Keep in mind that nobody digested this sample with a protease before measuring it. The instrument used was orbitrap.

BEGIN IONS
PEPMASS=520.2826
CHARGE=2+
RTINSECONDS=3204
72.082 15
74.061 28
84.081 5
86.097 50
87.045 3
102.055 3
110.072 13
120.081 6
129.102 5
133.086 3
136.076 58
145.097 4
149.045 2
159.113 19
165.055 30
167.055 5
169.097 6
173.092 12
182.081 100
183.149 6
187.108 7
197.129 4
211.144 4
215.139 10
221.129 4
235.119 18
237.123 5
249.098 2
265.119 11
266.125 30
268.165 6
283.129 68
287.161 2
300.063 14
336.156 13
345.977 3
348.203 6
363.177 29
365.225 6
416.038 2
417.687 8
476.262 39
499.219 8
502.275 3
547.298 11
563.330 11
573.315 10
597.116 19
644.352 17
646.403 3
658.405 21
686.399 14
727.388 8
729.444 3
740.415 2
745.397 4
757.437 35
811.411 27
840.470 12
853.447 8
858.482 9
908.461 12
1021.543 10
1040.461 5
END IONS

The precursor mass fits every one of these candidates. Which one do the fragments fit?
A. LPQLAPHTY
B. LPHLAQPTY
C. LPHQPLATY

Choice C, LPHQPLATY.

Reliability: 99%
Fragment ions: y1 at 182.081 | y2 at 283.129 | b2 at 211.144 | b3 at 348.203 | b4 at 476.262 | b5 at 573.315 | b5++ at 287.161 | b6 at 686.399 | b7 at 757.437 | b8 at 858.482 | y2-H2O at 265.119 | y3-H2O at 336.156 | y7-H2O at 811.411 | y8-H2O at 908.461 | b7-NH3 at 740.415 | b8-H2O at 840.470 | a2 at 183.149 | a6 at 658.405 | a7 at 729.444 | internal-AT-CO at 145.097 | internal-AT at 173.092 | internal-PH at 235.119 | internal-HQ at 266.125 | internal-PHQ at 363.177 | internal-PHQPLA at 644.352 | immonium T at 74.061 | immonium L/I at 86.097 | immonium H at 110.072 | immonium Y at 136.076